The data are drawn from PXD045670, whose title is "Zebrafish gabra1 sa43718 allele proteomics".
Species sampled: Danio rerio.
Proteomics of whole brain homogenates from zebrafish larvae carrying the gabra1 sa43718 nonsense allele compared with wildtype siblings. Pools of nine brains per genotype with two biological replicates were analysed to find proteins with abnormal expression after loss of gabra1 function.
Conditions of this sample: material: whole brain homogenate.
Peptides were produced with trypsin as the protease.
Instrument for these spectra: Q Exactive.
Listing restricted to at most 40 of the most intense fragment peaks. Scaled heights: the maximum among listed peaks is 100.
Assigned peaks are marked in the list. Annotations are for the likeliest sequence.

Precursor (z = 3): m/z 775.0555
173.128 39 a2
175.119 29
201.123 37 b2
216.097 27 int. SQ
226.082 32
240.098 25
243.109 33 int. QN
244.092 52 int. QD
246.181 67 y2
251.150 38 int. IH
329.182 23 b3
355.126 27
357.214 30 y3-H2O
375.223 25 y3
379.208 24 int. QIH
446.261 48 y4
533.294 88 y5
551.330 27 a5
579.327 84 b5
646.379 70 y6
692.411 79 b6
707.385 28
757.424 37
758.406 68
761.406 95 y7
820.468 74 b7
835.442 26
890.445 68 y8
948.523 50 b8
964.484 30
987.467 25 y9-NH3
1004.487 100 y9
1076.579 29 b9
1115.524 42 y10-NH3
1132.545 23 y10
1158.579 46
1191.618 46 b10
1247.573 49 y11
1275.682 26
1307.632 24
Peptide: LSQIHIQQQDQNEDLSAEVK (99%)
Intensity explained: 78% | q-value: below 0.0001 | Taxon: Danio rerio | Observed mass: 2322.145 Da | Order not fixed by the main ion series: L1-S2, I4-H5, V19-K20